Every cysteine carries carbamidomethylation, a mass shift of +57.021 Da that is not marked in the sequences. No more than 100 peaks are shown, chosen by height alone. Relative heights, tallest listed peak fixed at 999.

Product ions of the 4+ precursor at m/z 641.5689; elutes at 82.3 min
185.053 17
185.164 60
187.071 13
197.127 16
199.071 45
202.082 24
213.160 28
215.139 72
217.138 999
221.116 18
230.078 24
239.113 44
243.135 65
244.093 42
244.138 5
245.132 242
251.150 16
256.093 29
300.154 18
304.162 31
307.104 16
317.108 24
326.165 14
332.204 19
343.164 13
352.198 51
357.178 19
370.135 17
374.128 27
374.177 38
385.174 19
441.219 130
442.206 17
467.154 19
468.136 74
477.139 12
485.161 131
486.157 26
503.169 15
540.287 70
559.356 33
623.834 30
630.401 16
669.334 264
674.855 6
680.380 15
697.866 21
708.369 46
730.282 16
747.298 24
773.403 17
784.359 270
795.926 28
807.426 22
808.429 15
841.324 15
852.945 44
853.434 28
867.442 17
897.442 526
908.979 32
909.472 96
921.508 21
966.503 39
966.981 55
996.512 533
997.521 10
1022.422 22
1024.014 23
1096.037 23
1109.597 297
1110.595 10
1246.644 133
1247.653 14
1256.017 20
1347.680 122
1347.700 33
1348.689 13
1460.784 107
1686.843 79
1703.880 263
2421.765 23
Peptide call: MLEGSNDLNEITHLVLDEVHER
How sure: near certain
Monoisotopic mass: 2562.2384 Da; Intensity explained: 80%; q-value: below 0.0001; Protein's organism: Sordaria macrospora; Observed mass: 2562.246 Da; Order taken from the database: M1-L2, G4-N6, N9-E10, E21-R22
Fragment ions: internal-LV-CO at 185.164, internal-EG at 187.071, internal-IT-H2O at 197.127, internal-SN at 202.082, internal-LV at 213.160, internal-IT at 215.139, a2 at 217.138, y3++ at 221.116, internal-ND at 230.078, internal-TH at 239.113, internal-LE at 243.135, internal-NE at 244.093, internal-LE M+1 at 244.138, b2 at 245.132, internal-HL at 251.150, internal-LEG at 300.154, y2 at 304.162, internal-SND at 317.108, y5-H2O++ at 326.165, internal-NDL at 343.164, internal-ITH at 352.198, internal-LNE at 357.178, internal-GSND at 374.128, b3 at 374.177, y3 at 441.219, y4 at 540.287, y10++ at 623.834, y5 at 669.334, b7-NH3 at 730.282, b7 at 747.298, y6 at 784.359, y7 at 897.442, y15++ at 908.979, y16++ at 966.503, y8 at 996.512, y8 M+1 at 997.521, y9 at 1109.597, y9 M+1 at 1110.595, y10 at 1246.644, y10 M+1 at 1247.653, y11 at 1347.700, y12 at 1460.784, y14-NH3 at 1686.843, y14 at 1703.880

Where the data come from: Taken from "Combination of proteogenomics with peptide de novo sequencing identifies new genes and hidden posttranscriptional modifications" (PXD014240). Sample organism: Sordaria macrospora. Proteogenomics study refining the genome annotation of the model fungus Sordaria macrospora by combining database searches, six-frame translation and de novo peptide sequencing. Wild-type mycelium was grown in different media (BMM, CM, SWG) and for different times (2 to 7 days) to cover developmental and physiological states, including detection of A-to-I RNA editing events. Sample details: strain: R19027 (wild type); genotype: wild type; genome: PRJNA391581; material: mycelium; time: 7 days; medium: BMM liquid medium; method: trypsin digestion, pH 8. The digesting enzyme was trypsin.